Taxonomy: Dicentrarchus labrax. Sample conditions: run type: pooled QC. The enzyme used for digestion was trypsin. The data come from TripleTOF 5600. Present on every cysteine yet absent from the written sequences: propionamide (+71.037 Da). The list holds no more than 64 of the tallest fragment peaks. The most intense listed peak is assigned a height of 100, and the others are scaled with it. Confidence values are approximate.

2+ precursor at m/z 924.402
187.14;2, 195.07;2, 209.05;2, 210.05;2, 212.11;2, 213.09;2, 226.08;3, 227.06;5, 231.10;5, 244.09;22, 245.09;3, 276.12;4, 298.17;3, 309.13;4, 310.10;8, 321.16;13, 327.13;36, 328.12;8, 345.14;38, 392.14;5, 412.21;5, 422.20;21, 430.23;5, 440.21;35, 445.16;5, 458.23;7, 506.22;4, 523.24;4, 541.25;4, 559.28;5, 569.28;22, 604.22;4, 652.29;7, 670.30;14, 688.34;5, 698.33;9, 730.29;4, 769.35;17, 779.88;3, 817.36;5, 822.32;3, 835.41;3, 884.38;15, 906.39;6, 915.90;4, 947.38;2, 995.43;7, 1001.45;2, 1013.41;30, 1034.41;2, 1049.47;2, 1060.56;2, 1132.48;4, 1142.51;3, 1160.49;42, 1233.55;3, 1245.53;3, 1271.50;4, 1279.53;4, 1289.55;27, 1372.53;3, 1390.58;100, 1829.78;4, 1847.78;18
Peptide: DQTITEFEDAEFTCK
Probability correct: 99%
Modified residues: only the fixed ones
Explained intensity: 78%
Cleavages seen: 12 of 14
Order not fixed by the main ion series: D1-Q2, C14-K15
Marked peaks:
226.08: b2-H2O
227.06: b2-NH3
231.10: internal TE
244.09: b2
321.16: y2
327.13: b3-H2O
328.12: b3-NH3
345.14: b3
422.20: y3
430.23: a4
440.21: b4-H2O
458.23: b4
559.28: b5
569.28: y4
670.30: b6-H2O
698.33: y5
769.35: y6
817.36: b7-H2O
884.38: y7
915.90: precursor-NH3^2
995.43: y8-H2O
1013.41: y8
1132.48: b10-H2O
1160.49: y9
1279.53: b11
1289.55: y10
1390.58: y11